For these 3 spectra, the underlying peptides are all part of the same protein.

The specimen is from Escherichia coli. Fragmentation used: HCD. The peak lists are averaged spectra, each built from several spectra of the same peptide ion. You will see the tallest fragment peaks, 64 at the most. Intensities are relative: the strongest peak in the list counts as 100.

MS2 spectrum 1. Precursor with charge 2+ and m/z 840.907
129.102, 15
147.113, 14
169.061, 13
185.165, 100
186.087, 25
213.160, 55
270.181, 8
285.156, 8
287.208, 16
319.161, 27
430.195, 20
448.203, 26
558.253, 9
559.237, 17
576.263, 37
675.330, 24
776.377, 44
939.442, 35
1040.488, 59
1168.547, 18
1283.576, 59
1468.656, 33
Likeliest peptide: LVGQN(+0.98)QTYTVQEGDK, 99%
Explained peaks:
m/z 129.10: y1-18
m/z 147.11: y1
m/z 185.17: a2
m/z 186.09: int(GQ)
m/z 213.16: b2
m/z 270.18: b3
m/z 285.16: int(VGQ)
m/z 319.16: y3
m/z 430.20: y4-18
m/z 448.20: y4
m/z 558.25: y5-18
m/z 559.24: y5-17
m/z 576.26: y5
m/z 675.33: y6
m/z 776.38: y7
m/z 939.44: y8
m/z 1040.49: y9
m/z 1168.55: y10
m/z 1283.58: y11
m/z 1468.66: y13

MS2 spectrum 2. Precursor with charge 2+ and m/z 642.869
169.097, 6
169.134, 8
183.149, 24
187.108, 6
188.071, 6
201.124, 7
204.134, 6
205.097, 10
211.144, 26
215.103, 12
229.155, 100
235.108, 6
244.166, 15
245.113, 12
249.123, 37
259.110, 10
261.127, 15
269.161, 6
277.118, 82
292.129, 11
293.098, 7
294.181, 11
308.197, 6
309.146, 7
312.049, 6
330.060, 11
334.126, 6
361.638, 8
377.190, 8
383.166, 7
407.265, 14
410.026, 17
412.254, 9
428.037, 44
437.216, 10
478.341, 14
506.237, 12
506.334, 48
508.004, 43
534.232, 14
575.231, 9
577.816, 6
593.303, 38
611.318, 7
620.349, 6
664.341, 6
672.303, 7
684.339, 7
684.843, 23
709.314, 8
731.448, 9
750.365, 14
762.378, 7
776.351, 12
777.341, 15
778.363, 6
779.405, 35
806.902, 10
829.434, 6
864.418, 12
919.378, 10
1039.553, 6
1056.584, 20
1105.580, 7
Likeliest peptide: LPPVVPAGPNNPL, 99%
Explained peaks:
m/z 183.15: a2
m/z 211.14: b2
m/z 229.16: y2
m/z 294.18: int(PPV)
m/z 308.20: b3
m/z 383.17: int(GPNN)
m/z 407.27: b4
m/z 437.22: int(PAGPN)
m/z 478.34: a5
m/z 506.33: b5
m/z 611.32: y6
m/z 731.45: b8
m/z 762.38: y8-17
m/z 779.41: y8
m/z 1039.55: b11-17
m/z 1056.58: b11

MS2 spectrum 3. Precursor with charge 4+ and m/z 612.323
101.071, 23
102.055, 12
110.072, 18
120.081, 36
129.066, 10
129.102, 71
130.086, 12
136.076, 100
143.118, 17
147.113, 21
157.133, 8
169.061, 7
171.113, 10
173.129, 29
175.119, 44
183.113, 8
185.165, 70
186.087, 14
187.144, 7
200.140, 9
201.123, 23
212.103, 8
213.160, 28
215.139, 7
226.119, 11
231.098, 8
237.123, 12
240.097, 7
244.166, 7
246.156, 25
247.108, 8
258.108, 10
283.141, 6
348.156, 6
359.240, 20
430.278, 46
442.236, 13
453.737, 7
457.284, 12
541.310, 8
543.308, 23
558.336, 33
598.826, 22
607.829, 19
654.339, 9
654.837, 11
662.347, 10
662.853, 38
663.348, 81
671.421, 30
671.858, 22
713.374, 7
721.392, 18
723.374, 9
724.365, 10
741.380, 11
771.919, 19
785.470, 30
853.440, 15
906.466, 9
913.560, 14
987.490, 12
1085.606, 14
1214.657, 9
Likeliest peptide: LVGQNQTYTVQEGDKNLQAIAR, 99%
Explained peaks:
m/z 101.07: immonium Q
m/z 102.06: immonium E
m/z 136.08: immonium Y
m/z 173.13: int(TV-28)
m/z 175.12: y1
m/z 183.11: int(TV-18)
m/z 185.17: a2
m/z 186.09: int(GQ)
m/z 201.12: int(TV)
m/z 213.16: b2
m/z 240.10: int(QE-18)
m/z 246.16: y2
m/z 258.11: int(QE)
m/z 359.24: y3
m/z 430.28: y4
m/z 457.28: y8(2+)
m/z 541.31: y5-17
m/z 543.31: y10(2+)
m/z 558.34: y5
m/z 598.83: y11-18(2+)
m/z 607.83: y11(2+)
m/z 662.85: y12-18(2+)
m/z 663.35: y12-17(2+)
m/z 671.42: y6
m/z 671.86: y12(2+)
m/z 721.39: y13(2+)
m/z 723.37: b7-18
m/z 724.37: b7-17
m/z 771.92: y14(2+)
m/z 785.47: y7
m/z 853.44: y15(2+)
m/z 913.56: y8
m/z 987.49: b9-18
m/z 1085.61: y10
m/z 1214.66: y11

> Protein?
Probable L,D-transpeptidase YnhG (ynhG, P76193).

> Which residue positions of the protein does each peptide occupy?
LVGQNQTYTVQEGDK (35-49), LVGQNQTYTVQEGDKNLQAIAR (35-56), LPPVVPAGPNNPL (164-176).

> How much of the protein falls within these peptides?
35 of 334 residues, which is 10%.